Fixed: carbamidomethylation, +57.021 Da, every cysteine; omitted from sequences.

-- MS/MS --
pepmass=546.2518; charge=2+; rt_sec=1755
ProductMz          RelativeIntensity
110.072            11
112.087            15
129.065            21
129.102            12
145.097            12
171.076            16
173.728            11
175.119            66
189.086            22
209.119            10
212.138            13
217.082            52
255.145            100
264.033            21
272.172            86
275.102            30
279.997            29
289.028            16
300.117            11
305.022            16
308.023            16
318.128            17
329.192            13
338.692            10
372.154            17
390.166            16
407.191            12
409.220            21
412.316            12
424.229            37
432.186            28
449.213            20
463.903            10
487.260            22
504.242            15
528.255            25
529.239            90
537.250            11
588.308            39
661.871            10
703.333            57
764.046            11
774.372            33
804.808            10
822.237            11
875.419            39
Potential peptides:
1. TDTADTGTGPR 0.99
Mods: none
Calculated monoisotopic mass: 1090.4891 Da
Intensity explained: 50%
Cleavages seen: 8 of 10
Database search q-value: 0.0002
Precursor neutral mass: 1090.489 Da
Explained peaks:
y2-NH3	255.145
y2	272.172
y1	175.119
y7	703.333
b2	217.082
y6	588.308
y9	875.419
y8	774.372
a2	189.086
y5	487.260
b3	318.128
R-NH3 immonium	112.087
y3	329.192
b3-H2O	300.117
precursor-H2O^2+	537.250

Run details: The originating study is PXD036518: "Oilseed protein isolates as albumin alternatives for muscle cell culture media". Experimental condition: organism: Glycine max; material: soybean protein isolate; extract: alkaline extraction, acid precipitation, soluble at pH 7.2, ultrafiltration 3 kDa. Cleavage enzyme: trypsin. Precursors were fragmented using HCD; instrument: Orbitrap Exploris 480.